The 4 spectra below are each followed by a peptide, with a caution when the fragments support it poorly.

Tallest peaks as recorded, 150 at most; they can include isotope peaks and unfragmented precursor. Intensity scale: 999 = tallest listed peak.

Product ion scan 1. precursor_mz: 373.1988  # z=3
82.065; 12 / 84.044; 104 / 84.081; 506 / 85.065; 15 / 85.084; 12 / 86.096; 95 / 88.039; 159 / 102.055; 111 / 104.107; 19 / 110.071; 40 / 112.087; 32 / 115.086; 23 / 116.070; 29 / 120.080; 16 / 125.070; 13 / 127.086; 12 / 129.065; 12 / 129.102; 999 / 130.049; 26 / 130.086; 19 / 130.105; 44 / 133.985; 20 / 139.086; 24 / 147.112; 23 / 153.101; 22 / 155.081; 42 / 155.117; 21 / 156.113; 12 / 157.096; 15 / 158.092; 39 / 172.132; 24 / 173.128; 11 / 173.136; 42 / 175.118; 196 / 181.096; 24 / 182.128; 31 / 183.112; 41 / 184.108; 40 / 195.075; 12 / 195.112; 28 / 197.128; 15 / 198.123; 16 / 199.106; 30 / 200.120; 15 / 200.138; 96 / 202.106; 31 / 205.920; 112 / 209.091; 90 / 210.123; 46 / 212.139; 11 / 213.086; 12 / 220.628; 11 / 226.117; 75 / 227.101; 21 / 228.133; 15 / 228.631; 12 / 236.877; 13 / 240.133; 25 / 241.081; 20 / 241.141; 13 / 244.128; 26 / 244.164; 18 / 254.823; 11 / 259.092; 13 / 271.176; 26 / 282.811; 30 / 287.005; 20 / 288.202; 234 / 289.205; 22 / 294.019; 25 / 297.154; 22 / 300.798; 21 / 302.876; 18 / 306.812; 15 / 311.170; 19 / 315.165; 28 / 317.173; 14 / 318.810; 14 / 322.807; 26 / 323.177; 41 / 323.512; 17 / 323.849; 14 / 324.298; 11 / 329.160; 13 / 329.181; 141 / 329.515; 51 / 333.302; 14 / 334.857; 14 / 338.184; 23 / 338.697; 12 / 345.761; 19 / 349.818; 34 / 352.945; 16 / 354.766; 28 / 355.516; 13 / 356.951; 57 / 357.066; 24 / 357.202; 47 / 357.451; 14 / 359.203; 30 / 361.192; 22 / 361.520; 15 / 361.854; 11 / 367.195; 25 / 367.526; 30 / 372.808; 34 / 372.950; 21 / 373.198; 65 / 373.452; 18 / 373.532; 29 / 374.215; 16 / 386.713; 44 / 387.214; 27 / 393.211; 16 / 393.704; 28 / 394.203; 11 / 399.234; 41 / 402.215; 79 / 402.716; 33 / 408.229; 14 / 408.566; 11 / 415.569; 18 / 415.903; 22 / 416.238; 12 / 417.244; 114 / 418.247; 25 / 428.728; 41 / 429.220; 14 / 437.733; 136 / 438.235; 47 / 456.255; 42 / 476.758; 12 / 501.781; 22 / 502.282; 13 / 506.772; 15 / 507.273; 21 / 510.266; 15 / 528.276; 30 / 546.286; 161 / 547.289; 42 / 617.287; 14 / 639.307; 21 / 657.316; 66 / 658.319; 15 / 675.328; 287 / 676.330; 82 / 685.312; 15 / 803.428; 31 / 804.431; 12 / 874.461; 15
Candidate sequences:
#1 DKAKEEELR (firm)
Mods: none
Molecular formula: C46H80N14O18
Intensity explained: 50%
Backbone bonds with an ion: 8 of 8
Observed mass: 1116.575 Da
Assignments: 84.044 imm E-H2O, 84.081 imm K-NH3, 85.084 imm K-NH3 13C, 86.096 imm L/I, 88.039 a1, 102.055 imm E, 112.087 imm R-NH3, 158.092 y1-NH3, 175.118 y1, 200.120 y3-H2O++, 226.117 b2-H2O, 227.101 b2-NH3, 244.128 b2, 271.176 y2-NH3, 288.202 y2, 289.205 y2 13C, 297.154 b3-H2O, 311.170 AKE-H2O internal, 315.165 b3, 329.160 y5-H2O++, 329.181 AKE internal, 334.857 y8+++, 367.195 prec-H2O+++, 367.526 prec-NH3+++, 373.198 prec+++, 373.532 prec+++ 13C, 393.211 y6-H2O++, 393.704 y6-NH3++, 394.203 y6-NH3++ 13C, 399.234 y3-H2O, 402.215 y6++, 402.716 y6++ 13C, 417.244 y3, 418.247 y3 13C, 428.728 y7-H2O++, 429.220 y7-NH3++, 437.733 y7++, 438.235 y7++ 13C, 501.781 y8++, 502.282 y8++ 13C, 528.276 y4-H2O, 546.286 y4, 547.289 y4 13C, 657.316 y5-H2O, 658.319 y5-H2O 13C, 675.328 y5, 676.330 y5 13C, 803.428 y6, 804.431 y6 13C, 874.461 y7

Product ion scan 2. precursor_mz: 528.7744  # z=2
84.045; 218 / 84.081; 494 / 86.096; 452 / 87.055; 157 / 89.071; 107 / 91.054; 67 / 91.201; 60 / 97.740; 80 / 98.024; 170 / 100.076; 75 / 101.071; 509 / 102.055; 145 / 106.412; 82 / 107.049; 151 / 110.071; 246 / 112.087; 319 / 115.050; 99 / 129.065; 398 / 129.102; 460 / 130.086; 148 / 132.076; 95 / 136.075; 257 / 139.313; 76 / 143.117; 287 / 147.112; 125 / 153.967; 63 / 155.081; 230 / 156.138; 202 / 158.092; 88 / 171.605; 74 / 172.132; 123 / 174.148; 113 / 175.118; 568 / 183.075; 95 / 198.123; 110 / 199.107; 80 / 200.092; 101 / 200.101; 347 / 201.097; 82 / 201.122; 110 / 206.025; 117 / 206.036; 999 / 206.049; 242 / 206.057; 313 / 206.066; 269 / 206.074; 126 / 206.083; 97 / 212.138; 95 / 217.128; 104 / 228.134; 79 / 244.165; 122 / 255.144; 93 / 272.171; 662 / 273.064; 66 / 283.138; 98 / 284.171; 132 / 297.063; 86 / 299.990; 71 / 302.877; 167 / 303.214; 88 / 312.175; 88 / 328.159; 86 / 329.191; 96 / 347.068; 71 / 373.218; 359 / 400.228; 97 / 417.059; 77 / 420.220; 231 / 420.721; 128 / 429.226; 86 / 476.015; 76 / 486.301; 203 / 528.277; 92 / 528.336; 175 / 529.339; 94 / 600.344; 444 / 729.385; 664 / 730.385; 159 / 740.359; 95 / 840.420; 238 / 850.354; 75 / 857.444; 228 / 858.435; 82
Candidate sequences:
#1 AGAQENLTPR (firm)
Mods: none
Molecular formula: C43H73N15O16
Intensity explained: 43%
Backbone bonds with an ion: 8 of 9
Observed mass: 1055.534 Da
Assignments: 84.045 imm E-H2O, 86.096 imm L/I, 87.055 imm N, 101.071 a2, 102.055 imm E, 112.087 imm R-NH3, 129.065 b2, 158.092 y1-NH3, 175.118 y1, 200.101 b3, 255.144 y2-NH3, 272.171 y2, 328.159 b4, 373.218 y3, 420.220 y7-H2O++, 420.721 y7-H2O++ 13C, 429.226 y7++, 486.301 y4, 600.344 y5, 729.385 y6, 730.385 y6 13C, 840.420 y7-NH3, 857.444 y7

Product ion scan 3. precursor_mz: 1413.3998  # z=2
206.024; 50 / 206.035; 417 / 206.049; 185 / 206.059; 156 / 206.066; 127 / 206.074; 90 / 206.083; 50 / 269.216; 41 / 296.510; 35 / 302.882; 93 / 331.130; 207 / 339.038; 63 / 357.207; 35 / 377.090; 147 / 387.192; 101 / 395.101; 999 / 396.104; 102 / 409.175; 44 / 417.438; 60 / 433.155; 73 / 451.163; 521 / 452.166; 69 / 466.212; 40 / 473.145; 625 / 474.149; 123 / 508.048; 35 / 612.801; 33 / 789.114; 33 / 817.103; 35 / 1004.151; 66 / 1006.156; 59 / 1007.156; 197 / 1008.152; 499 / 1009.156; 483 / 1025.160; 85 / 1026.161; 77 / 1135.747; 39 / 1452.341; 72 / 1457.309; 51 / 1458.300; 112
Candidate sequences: no reliable match
Observed mass: 2824.785 Da

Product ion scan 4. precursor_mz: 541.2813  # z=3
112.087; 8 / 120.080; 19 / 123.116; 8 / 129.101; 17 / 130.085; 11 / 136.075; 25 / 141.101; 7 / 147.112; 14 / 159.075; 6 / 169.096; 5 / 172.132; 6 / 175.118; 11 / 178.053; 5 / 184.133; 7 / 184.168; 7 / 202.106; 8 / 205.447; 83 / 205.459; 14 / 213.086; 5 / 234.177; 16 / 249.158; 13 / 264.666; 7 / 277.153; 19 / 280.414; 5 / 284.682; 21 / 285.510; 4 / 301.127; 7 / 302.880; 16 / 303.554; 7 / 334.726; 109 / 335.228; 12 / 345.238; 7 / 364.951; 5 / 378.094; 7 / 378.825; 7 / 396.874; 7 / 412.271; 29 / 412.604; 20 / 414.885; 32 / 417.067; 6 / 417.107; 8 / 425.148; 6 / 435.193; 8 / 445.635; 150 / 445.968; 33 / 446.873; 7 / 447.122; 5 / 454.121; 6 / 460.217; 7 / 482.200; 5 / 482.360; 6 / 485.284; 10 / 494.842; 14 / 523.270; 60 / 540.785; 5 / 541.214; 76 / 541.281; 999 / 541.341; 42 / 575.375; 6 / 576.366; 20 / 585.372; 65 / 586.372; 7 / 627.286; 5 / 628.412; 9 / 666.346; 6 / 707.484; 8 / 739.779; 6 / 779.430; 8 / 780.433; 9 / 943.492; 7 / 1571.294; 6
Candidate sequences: unassigned
Observed mass: 1620.822 Da

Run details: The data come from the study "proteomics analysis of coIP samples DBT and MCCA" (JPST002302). Sample origin: Mus musculus. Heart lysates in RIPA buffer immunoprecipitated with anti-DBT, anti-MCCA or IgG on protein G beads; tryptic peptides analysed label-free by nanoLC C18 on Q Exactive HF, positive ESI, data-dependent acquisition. Cleaved with trypsin. How were the ions fragmented? By HCD.